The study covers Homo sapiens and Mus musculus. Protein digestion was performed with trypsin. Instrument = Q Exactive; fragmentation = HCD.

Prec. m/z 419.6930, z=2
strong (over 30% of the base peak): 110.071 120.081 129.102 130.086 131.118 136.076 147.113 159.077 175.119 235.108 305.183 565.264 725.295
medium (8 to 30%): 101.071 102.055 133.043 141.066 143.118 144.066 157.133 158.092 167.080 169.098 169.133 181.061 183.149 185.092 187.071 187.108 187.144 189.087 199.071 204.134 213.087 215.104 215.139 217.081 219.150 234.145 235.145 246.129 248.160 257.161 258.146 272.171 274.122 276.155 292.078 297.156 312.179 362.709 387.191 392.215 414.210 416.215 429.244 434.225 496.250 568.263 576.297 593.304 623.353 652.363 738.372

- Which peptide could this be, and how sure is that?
    IC[+57.0215]METGK	almost certain, 99%

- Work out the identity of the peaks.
  102.055 [imm E] | 129.102 [y1-H2O] | 130.086 [y1-NH3] | 133.043 [imm C(cam)] | 147.113 [y1] | 187.108 [y2-NH3] | 204.134 [y2] | 246.129 [a2] | 274.122 [b2] | 305.183 [y3] | 416.215 [y4-H2O] | 434.225 [y4] | 565.264 [y5] | 725.295 [y6]

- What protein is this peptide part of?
  E3 ubiquitin-protein ligase RNF213 (RNF213, Q63HN8, Homo sapiens), residues 3092 to 3098 (other genes whose proteins hold it: 1).